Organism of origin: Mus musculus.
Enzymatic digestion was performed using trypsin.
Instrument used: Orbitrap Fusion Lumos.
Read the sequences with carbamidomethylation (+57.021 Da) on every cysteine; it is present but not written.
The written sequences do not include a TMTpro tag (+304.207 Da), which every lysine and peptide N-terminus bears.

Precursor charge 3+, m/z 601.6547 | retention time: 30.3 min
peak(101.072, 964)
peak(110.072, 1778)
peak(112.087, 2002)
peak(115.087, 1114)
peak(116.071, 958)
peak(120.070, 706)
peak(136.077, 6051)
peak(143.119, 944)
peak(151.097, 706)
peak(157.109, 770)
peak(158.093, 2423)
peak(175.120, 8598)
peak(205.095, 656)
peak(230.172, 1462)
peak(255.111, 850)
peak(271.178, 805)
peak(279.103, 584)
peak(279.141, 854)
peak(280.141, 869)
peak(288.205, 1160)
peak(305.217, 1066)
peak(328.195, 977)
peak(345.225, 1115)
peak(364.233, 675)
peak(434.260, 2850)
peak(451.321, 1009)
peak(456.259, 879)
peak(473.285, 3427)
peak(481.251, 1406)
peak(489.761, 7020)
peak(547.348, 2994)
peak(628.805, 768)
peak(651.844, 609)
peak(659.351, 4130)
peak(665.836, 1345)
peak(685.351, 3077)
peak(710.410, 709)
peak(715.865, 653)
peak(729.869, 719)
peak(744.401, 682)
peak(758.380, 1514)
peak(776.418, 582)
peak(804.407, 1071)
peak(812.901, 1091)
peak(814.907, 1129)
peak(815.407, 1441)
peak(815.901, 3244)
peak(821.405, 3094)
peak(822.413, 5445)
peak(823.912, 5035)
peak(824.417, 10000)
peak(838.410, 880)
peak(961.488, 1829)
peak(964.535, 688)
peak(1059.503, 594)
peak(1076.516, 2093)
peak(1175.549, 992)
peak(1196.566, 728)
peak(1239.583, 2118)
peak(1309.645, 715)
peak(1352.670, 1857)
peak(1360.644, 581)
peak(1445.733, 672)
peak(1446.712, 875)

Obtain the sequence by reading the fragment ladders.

The 3+ precursor at m/z 601.6547 corresponds to a neutral mass of 1801.942 Da.

Stepping through the y ions from the C-terminus, beginning from water plus a proton (19.018):
y1 175.120: +156.102 = R
y2 288.205: +113.085 = L/I
y3 345.225: +57.020 = G
y4 473.285: +128.060 = Q
y ion 659.351: +186.066 = tentatively W, or A + D, or E + G, order unknown
y ion 822.413: +163.062 = Y
Step from the last y ion to MH+: 980.54 = residues not identified by this step

Reading the b ions from the N-terminus, with a proton (1.007) as the start:
b1 434.260: +433.253 = E with the terminal +304.21
b2 547.348: +113.088 = L/I
b3 710.410: +163.062 = Y

Between the cleavages of b 710.410 and y 822.413, by the precursor mass: 271.13 = tentatively D + R, order unknown

Reading, N- to C-terminus: ELY{271.13}Y{186.066}QGLR (unresolved stretches are given as masses). Each L may be isoleucine.

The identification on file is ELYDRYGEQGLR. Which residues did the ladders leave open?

271.13 = DR (calculated 271.128)
186.066 = GE (calculated 186.064)
Peptide mass: 1801.928 Da (calculated).

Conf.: 99%
Fragment matches:
175.120 → y1
288.205 → y2
345.225 → y3
473.285 → y4
659.351 → y6
822.413 → y7
489.761 → y8 2+
628.805 → y10 2+
685.351 → y11 2+
434.260 → b1
547.348 → b2
710.410 → b3
665.836 → b8 2+
729.869 → b9 2+
758.380 → b10 2+
814.907 → b11 2+
157.109 → y1-H2O
158.093 → y1-NH3
271.178 → y2-NH3
328.195 → y3-NH3
456.259 → y4-NH3
804.407 → y7-H2O
961.488 → y8-NH3
481.251 → y8-NH3 2+
1076.516 → y9-NH3
1239.583 → y10-NH3
1352.670 → y11-NH3
101.072 → imm(Q)
112.087 → imm(R-NH3)
136.077 → imm(Y)
305.217 → whole tag
815.407 → b11 2+ isotope